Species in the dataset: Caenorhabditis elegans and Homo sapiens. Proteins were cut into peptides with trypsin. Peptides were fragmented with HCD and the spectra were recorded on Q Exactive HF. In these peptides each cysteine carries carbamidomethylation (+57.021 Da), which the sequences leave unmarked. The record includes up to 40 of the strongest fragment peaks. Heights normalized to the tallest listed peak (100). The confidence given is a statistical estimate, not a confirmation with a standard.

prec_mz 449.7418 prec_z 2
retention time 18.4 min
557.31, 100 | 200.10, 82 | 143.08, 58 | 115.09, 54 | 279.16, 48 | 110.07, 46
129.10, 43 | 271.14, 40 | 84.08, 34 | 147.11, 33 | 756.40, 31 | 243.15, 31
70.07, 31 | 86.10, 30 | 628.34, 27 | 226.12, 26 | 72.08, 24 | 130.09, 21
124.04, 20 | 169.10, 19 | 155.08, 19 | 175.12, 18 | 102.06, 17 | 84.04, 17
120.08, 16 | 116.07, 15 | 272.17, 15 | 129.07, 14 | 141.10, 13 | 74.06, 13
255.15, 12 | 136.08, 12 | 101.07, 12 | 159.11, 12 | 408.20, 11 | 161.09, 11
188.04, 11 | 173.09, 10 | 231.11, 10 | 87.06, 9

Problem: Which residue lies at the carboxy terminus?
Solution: It is arginine (R).

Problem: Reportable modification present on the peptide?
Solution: Negative.

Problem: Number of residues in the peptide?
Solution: Residue count: 10.

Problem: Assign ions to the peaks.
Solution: Imm-P (70.07), Imm-T (74.06), internal AG-CO (101.07), a2 (115.09), internal AG (129.07), internal AP-CO (141.10), b2 (143.08), internal AP (169.10), y1 (175.12), b3 (200.10), a4 (243.15), y2-NH3 (255.15), b4 (271.14), y2 (272.17), y5^2+ (279.16), y5 (557.31), y6 (628.34), y8 (756.40)

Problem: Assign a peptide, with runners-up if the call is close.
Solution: AAGAAPSTPR
Confidence in the match: near certain, 99%

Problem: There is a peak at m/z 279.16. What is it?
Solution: That peak, m/z 279.16, is y5^2+: the last 5 residues (PSTPR), charge 2+.

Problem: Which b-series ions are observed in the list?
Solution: b2, b3 and b4.

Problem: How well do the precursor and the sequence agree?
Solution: Calc. m/z 449.7407, error +2.5 ppm.